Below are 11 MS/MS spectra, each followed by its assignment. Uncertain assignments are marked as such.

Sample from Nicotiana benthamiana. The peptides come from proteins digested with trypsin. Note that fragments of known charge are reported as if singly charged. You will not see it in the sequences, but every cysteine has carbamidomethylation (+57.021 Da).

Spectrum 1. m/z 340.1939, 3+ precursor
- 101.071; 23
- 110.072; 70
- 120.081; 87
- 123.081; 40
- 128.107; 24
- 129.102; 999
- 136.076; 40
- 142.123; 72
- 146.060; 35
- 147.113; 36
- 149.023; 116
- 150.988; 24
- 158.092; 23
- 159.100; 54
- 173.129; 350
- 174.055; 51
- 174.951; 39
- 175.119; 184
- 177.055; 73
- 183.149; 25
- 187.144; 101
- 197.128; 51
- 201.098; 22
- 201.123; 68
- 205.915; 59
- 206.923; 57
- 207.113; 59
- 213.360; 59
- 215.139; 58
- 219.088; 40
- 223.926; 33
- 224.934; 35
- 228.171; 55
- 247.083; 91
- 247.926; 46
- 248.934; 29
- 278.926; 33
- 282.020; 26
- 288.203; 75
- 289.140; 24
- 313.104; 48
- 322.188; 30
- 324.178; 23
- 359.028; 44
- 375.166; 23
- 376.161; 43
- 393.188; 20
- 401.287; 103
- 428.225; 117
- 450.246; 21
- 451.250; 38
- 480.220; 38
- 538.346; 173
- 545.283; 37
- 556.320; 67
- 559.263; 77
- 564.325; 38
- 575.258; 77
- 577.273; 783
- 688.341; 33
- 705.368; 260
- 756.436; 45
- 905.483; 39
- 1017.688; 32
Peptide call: ITVKPSW[Dioxidation]R
Confidence in the match: 90%
Cleavages seen: 7 of 7 | Neutral mass: 1017.560 Da
Interpreted peaks:
577.273 y(4)
705.368 y(5)
175.119 y(1)
187.144 a(2)
559.263 y(4)-H2O
215.139 b(2)
197.128 b(2)-H2O
376.161 y(2)-NH3
905.483 y(7)
480.220 y(3)
688.341 y(5)-NH3
289.140 y(4)²⁺
158.092 y(1)-NH3
393.188 y(2)

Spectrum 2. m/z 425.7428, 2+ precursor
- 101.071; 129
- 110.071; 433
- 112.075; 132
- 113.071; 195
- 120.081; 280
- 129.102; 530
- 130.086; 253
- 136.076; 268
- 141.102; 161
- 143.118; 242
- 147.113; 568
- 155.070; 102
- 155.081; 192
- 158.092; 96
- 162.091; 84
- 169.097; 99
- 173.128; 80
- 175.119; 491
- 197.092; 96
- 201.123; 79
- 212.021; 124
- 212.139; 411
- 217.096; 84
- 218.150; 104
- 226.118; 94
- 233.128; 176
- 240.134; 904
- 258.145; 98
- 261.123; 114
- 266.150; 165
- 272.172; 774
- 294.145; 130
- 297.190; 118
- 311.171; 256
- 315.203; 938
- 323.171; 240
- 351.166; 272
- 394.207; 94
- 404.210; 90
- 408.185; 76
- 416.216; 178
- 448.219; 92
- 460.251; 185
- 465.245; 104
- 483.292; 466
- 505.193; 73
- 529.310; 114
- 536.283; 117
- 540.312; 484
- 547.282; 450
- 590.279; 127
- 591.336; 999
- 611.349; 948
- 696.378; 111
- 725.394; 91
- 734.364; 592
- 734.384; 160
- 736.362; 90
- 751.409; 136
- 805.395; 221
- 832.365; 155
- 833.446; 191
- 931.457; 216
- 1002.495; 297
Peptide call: [Delta:H(2)C(2)]-VNAGPAPAK
Confidence in the match: 55%
Not ruled out: anything else, 45%
Neutral mass: 849.471 Da
Interpreted peaks:
611.349 y(7)
315.203 y(3)
240.134 b(2)
147.113 y(1)
129.102 y(1)-H2O
540.312 y(6)
483.292 y(5)
212.139 a(2)
351.166 b(4)-NH3
311.171 b(3)
130.086 y(1)-NH3
323.171 int GPAP
266.150 int PAP
294.145 b(3)-NH3
297.190 y(3)-H2O
536.283 b(6)
218.150 y(2)
465.245 b(5)
226.118 int AGP
448.219 b(5)-NH3
725.394 y(8)
201.123 y(2)-NH3

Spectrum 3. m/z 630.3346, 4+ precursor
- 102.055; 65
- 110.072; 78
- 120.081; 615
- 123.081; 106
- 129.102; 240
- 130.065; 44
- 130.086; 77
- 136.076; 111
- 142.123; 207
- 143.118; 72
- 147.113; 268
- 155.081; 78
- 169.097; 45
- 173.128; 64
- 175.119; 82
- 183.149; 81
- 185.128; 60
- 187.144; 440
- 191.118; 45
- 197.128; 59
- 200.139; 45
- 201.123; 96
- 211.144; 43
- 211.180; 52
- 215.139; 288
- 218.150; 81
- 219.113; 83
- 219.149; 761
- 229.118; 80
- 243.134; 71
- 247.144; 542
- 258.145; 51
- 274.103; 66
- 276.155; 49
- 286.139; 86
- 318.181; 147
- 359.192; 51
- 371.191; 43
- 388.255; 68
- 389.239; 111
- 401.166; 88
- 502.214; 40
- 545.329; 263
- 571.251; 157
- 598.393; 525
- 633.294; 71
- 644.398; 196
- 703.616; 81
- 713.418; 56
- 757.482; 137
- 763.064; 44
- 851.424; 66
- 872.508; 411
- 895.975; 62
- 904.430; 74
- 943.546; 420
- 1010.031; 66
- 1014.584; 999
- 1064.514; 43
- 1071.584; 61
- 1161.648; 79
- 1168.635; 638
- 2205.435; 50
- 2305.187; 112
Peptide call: ITN[Deamidated]GLDLEDKLHPGGPFDPLGLAK
Confidence in the match: 90%
Cleavages seen: 10 of 23 | Neutral mass: 2517.309 Da
Interpreted peaks:
1168.635 y(12)
120.081 imm. F
598.393 y(6)
187.144 a(2)
215.139 b(2)
147.113 y(1)
129.102 y(1)-H2O
571.251 int PGGPFD
201.123 y(2)-NH3
401.166 int N[Deamidated]GLD
286.139 int N[Deamidated]GL
218.150 y(2)
110.072 imm. H
130.086 y(1)-NH3
388.255 y(4)
1010.031 y(19)²⁺
274.103 int TN[Deamidated]G
102.055 imm. E
895.975 y(17)²⁺
1071.584 y(11)
197.128 b(2)-H2O
713.418 y(7)
200.139 y(2)-H2O

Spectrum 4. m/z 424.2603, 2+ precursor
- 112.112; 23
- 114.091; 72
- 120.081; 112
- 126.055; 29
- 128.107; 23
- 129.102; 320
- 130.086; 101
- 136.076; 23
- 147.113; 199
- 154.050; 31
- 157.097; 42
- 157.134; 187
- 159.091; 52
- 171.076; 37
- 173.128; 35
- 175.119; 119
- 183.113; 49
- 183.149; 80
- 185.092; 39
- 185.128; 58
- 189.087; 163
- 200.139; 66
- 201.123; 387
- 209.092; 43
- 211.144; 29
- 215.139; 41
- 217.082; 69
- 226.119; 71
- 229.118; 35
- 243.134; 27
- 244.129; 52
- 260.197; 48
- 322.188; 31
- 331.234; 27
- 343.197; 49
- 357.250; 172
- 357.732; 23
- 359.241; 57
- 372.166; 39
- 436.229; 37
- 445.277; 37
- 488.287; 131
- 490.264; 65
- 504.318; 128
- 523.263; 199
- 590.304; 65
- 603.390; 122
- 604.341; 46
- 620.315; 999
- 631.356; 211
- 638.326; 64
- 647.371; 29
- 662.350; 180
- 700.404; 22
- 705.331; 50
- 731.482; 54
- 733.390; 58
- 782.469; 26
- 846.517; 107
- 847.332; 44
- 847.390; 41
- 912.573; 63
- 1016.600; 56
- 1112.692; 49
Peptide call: DKVFPLK at M+1
Confidence in the match: 99%
Cleavages seen: 6 of 6 | Neutral mass: 846.506 Da (M+1 peak)
Interpreted peaks:
129.102 y(1)-H2O
147.113 y(1)
357.250 y(3)
504.318 y(4)
603.390 y(5)
120.081 imm. F
130.086 y(1)-NH3
226.119 b(2)-H2O
490.264 b(4)
731.482 y(6)
244.129 b(2)
343.197 b(3)
260.197 y(2)
357.732 y(6)-NH3²⁺
700.404 b(6)

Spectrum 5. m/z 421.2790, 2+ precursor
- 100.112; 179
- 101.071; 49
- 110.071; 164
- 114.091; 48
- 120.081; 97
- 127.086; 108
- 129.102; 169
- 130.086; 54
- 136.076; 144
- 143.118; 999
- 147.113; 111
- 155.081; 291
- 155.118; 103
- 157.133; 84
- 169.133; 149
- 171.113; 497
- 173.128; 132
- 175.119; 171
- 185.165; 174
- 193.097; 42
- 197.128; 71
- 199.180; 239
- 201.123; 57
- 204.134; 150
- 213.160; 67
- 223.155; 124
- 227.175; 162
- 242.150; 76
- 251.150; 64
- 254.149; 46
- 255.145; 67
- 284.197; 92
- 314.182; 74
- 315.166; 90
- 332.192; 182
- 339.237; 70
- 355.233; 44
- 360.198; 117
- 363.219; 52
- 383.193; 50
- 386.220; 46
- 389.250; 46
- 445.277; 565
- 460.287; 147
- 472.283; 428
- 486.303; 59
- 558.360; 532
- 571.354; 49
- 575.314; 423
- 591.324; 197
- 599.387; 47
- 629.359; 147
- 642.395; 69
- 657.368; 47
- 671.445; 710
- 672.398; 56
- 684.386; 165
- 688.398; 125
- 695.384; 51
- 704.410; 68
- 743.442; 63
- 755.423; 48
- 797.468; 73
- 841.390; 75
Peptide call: AVIILQGK
Confidence in the match: 90%
Cleavages seen: 6 of 7 | Neutral mass: 840.543 Da
Interpreted peaks:
143.118 a(2)
671.445 y(6)
445.277 y(4)
558.360 y(5)
171.113 b(2)
199.180 int II-CO
332.192 y(3)
185.165 int VI-CO
129.102 y(1)-H2O
227.175 int II
204.134 y(2)
147.113 y(1)
284.197 b(3)
315.166 y(3)-NH3
242.150 int LQ
314.182 y(3)-H2O
213.160 int VI
130.086 y(1)-NH3
101.071 imm. Q
355.233 int ILQ

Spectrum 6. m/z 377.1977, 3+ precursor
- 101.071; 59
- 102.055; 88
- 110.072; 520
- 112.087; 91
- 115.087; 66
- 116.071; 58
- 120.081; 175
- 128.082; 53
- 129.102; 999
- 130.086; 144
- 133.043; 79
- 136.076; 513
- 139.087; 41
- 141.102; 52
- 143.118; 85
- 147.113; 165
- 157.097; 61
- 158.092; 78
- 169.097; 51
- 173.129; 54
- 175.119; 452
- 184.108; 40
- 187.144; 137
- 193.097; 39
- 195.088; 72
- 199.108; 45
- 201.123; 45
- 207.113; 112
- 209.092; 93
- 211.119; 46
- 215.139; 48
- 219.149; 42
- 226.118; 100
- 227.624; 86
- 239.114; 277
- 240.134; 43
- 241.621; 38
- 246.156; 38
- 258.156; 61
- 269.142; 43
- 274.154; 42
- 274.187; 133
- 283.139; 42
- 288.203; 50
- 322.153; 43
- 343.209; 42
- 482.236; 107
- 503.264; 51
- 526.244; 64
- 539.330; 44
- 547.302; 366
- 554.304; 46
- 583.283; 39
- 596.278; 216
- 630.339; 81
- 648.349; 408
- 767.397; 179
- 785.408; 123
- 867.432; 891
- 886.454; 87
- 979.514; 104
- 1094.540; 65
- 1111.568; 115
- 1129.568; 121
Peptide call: N[Deamidated]KTHTLCVR
Confidence in the match: 95%
Cleavages seen: 6 of 8 | Neutral mass: 1128.571 Da
Interpreted peaks:
110.072 imm. H
175.119 y(1)
648.349 y(5)
547.302 y(4)
767.397 y(6)-H2O
274.187 y(2)
785.408 y(6)
482.236 b(4)
226.118 b(2)-H2O
112.087 imm. R-NH3
886.454 y(7)
630.339 y(5)-H2O
133.043 imm. C(cam)
158.092 y(1)-NH3
283.139 b(5)-H2O²⁺
274.154 y(4)²⁺
583.283 b(5)
241.621 b(4)²⁺

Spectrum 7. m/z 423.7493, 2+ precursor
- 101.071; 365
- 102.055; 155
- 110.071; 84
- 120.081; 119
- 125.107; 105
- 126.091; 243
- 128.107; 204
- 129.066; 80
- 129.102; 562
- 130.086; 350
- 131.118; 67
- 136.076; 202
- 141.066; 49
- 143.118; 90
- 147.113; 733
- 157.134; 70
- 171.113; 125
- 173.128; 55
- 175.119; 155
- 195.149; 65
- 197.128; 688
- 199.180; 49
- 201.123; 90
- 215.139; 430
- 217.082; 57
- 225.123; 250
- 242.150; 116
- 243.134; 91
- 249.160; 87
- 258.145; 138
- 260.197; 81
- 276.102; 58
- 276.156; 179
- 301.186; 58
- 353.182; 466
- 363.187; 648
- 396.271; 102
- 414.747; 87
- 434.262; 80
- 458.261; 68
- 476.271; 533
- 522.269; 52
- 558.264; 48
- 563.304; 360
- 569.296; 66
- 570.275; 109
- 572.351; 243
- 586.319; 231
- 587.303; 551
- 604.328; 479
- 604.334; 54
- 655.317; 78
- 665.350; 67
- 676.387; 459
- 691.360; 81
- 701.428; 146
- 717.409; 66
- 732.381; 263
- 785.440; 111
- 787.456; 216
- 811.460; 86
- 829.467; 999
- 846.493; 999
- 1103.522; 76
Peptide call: [Acetyl]-KLESSLK
Confidence in the match: 90%
Cleavages seen: 5 of 6 | Neutral mass: 845.484 Da
Interpreted peaks:
846.493 p
147.113 y(1)
129.102 y(1)-H2O
587.303 b(5)
676.387 y(6)
563.304 y(5)
130.086 y(1)-NH3
102.055 imm. E
171.113 b(1)
570.275 b(5)-NH3
143.118 a(1)
414.747 p-H2O²⁺
260.197 y(2)
434.262 y(4)
569.296 b(5)-H2O

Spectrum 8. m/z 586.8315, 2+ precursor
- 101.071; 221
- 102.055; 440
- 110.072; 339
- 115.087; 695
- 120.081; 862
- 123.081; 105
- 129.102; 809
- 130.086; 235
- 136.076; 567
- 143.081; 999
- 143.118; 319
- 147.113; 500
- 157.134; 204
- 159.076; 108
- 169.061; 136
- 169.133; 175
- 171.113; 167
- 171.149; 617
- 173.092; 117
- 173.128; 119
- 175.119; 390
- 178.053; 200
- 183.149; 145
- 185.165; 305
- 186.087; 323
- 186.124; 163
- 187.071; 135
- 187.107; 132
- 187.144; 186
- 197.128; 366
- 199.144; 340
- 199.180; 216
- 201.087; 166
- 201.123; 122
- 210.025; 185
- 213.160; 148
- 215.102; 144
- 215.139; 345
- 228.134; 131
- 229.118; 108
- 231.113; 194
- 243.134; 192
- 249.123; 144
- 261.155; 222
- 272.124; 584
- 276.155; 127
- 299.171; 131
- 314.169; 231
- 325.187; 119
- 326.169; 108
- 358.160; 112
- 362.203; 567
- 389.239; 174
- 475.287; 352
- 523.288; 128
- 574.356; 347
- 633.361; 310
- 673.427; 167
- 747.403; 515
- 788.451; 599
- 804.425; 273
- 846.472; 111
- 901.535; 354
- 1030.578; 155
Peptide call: AAQ[Deamidated]LDVVLTNK
Confidence in the match: 80%
Not ruled out: AAQ[Deamidated]LDVVITNK, 20%
These differ only by I and L, which have the same mass.
Neutral mass: 1171.648 Da
Interpreted peaks, assuming the first:
143.081 b(2)
129.102 y(1)-H2O
115.087 a(2)
788.451 y(7)
272.124 b(3)
362.203 y(3)
147.113 y(1)
901.535 y(8)
475.287 y(4)
574.356 y(5)
130.086 y(1)-NH3
314.169 int AQ[Deamidated]L
261.155 y(2)
673.427 y(6)
1030.578 y(9)
358.160 int Q[Deamidated]LD

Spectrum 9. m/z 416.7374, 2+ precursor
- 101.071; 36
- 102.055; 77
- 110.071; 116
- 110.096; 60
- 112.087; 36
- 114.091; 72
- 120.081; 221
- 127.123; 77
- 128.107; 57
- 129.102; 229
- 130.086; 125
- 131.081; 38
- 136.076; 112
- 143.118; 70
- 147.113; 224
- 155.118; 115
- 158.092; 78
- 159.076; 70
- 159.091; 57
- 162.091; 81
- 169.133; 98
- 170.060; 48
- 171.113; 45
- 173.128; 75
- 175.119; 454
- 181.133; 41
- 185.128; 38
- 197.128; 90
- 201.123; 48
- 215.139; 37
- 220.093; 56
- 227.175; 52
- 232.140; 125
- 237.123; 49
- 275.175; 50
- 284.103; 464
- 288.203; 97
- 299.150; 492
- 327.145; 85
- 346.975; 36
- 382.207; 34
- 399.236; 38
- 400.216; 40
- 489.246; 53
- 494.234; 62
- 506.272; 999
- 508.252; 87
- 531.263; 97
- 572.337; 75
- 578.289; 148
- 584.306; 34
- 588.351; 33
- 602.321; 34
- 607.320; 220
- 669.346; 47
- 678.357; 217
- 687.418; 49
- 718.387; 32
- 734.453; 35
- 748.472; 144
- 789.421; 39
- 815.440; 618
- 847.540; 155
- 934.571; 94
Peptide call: [Delta:H(2)C(2)]-KAVFEGR
Confidence in the match: 85%
Not ruled out: anything else, 15%
Cleavages seen: 5 of 6 | Neutral mass: 831.460 Da
Interpreted peaks:
175.119 y(1)
120.081 imm. F
607.320 y(5)
678.357 y(6)
232.140 y(2)
155.118 b(1)
508.252 y(4)
158.092 y(1)-NH3
127.123 a(1)
102.055 imm. E
112.087 imm. R-NH3
584.306 b(5)-NH3

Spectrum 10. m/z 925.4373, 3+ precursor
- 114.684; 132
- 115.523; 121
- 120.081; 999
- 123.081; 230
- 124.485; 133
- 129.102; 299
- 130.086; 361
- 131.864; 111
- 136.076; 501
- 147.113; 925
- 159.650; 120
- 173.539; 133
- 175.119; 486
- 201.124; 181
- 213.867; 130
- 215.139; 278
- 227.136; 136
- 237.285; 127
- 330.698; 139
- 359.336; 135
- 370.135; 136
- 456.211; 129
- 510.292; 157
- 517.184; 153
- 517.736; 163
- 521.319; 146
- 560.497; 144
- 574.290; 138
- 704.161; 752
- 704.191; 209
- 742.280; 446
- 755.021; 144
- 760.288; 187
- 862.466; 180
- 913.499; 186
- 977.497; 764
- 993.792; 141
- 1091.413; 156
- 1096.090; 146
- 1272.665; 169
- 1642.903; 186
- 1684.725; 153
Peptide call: SLVTEGKFDQEHEQSEEFQHQLK at M+1
Confidence in the match: 30%
Not ruled out: SLVTEGKFDQEHEQSEEFQHQ[Deamidated]LK, 10%; SLVTEGKFDQEHEQSEEFQ[Deamidated]HQLK, 5%; SLVTEGKFDQ[Deamidated]EHEQSEEFQHQLK, 5%; anything else, 50%
The 1 Da shift has two readings: isotope or deamidation.
Neutral mass: 2773.290 Da (M+1 peak)
Interpreted peaks, assuming the first:
120.081 imm. F
147.113 y(1)
977.497 b(9)
130.086 y(1)-NH3
129.102 y(1)-H2O
201.124 b(2)
862.466 b(8)

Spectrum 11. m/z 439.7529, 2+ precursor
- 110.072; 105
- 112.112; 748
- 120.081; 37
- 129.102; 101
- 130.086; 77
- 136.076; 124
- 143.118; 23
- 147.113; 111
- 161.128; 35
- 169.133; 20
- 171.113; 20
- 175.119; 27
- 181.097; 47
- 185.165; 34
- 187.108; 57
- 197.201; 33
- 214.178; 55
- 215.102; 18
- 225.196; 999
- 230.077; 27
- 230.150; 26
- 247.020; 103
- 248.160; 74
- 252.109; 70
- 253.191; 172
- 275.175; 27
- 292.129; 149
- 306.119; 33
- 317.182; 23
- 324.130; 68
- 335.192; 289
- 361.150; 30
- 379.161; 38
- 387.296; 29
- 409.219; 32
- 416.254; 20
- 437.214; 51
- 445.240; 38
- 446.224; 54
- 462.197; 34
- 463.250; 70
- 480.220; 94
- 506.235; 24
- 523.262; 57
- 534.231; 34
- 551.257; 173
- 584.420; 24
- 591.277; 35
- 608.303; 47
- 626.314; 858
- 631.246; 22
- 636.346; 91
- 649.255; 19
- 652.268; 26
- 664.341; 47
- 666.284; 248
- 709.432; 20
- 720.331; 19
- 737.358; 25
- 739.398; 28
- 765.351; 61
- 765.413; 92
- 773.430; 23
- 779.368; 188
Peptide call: [Delta:H(2)C(2)]-LIYQSTK
Confidence in the match: 80%
Not ruled out: anything else, 20%
Neutral mass: 877.491 Da
Interpreted peaks:
225.196 a(2)
626.314 y(5)
112.112 a(1)
335.192 y(3)
253.191 b(2)
292.129 int YQ
136.076 imm. Y
147.113 y(1)
129.102 y(1)-H2O
130.086 y(1)-NH3
248.160 y(2)
463.250 y(4)
446.224 y(4)-NH3
608.303 y(5)-H2O
445.240 y(4)-H2O
379.161 int YQS
361.150 int YQS-H2O
739.398 y(6)
230.150 y(2)-H2O
317.182 y(3)-H2O
416.254 b(3)